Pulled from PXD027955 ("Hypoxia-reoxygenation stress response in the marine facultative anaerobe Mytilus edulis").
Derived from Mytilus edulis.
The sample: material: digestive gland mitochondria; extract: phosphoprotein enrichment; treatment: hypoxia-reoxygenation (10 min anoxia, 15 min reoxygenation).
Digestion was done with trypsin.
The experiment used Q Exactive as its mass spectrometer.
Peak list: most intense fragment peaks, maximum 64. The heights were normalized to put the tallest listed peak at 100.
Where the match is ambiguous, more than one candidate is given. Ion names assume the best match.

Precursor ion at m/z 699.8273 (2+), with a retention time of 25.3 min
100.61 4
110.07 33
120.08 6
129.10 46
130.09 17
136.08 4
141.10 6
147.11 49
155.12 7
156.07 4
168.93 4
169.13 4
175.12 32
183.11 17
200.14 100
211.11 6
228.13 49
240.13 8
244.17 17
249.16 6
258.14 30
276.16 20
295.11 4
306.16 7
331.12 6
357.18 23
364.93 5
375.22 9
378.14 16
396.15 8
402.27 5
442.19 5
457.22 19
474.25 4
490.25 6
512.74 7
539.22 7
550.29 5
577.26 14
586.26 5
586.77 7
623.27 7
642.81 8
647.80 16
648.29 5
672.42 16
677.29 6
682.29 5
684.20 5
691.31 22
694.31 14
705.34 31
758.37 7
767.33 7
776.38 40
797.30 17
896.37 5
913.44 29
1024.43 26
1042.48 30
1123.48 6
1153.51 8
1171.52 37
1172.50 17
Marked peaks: 147.11 y1 +K, 276.16 y2 +E, 375.22 y3 +V, 490.25 y4 +D, 705.34 y6 +SQ, 776.38 y7 +A, 913.44 y8 +H, 457.22 y8++, 1042.48 y9 +E, 1171.52 y10 +E, 586.26 y10++, 642.81 y11++ +I, 228.13 b2 +NI, 357.18 b3 +E, 623.27 b5 +EH, 694.31 b6 +A, 1024.43 b9 +SQD, 129.10 y1-H2O, 130.09 y1-NH3, 258.14 y2-H2O, 758.37 y7-H2O, 512.74 y9-H2O++, 1153.51 y10-H2O, 577.26 y10-H2O++, 211.11 b2-NH3, 677.29 b6-NH3, 200.14 a2, 691.31 precursor-NH3++, 331.12 int SQD, 396.15 int EEH, 110.07 imm H, 586.77 y10++ iso1
Match: NIEEHASQDVEK
Match confidence: 0.99
Lower-ranked matches: none
Mods: none | Theoretical neutral mass: 1397.6423 Da | Precursor error: -1.6 ppm | Explained intensity: 72% | Bonds covered: 10 of 11 | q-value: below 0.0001 | Protein's organism: Mytilus edulis | Measured neutral mass: 1397.640 Da